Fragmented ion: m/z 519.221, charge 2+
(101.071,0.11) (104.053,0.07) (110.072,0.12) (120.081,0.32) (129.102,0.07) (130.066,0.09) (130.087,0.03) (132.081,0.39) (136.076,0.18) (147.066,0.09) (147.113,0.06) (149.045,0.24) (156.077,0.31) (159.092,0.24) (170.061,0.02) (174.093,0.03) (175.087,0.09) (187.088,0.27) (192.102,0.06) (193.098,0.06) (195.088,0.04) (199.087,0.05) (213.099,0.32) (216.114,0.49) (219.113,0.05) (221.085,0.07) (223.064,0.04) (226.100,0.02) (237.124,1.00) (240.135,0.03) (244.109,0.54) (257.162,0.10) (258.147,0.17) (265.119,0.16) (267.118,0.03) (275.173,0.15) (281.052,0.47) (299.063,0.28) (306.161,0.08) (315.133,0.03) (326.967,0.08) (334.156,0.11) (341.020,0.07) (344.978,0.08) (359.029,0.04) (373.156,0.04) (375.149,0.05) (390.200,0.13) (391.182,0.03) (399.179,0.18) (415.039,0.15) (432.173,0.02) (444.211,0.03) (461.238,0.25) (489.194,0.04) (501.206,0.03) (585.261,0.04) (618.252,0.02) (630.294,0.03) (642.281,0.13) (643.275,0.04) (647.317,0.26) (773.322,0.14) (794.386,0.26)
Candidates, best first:
  TYMGWWGH: 99%
Intensity explained: 32%
Cleavages seen: 6 of 7
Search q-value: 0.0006
Protein: Cytochrome b-c1 complex subunit 8, mitochondrial (QCR8, P08525)
Residues: 8-15
Taxon: Saccharomyces cerevisiae
Peak assignments: a2 (237.124), y2 (213.099), y1 (156.077), Imm-W (159.092), y3 (399.179), Imm-Y (136.076), b2 (265.119), y6 (773.322), y5 (642.281), Imm-H (110.072), Imm-M (104.053), int. MGW (375.149), y4 (585.261), y2-H2O (195.088)

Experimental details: Species of origin: Saccharomyces cerevisiae. Experimental condition: material: mitochondria; genotype: wild type; method: Orbitrap Exploris 480, DDA positive mode. The digestion used trypsin. Fragmentation by HCD.